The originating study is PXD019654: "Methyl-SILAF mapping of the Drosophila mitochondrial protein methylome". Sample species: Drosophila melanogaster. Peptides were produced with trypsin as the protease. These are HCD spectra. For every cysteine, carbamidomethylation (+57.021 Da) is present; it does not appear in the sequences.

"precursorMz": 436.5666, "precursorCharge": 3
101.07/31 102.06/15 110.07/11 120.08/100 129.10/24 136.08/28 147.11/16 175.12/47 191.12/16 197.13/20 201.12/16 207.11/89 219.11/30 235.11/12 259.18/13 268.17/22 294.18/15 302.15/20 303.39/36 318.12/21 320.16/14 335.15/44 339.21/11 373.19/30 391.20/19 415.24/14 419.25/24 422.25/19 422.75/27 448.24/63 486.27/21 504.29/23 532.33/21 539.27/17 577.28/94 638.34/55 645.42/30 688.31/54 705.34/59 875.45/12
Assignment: FALTAVQEICR
Est. probability: 0.98
Mods: only the fixed ones
Calculated mass: 1306.6704 Da
Precursor error: +5.8 ppm
Bond coverage: 8 of 10
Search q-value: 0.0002
Precursor neutral mass: 1306.678 Da
Order not fixed by the main ion series: F1-A2, L3-T4
Matched peaks:
120.08 immonium F
577.28 y4
448.24 y3
705.34 y5
688.31 y5-NH3
175.12 y1
335.15 y2
101.07 immonium Q
219.11 b2
504.29 b5
318.12 y2-NH3
486.27 b5-H2O
191.12 a2
102.06 immonium E
415.24 b4-H2O
875.45 y7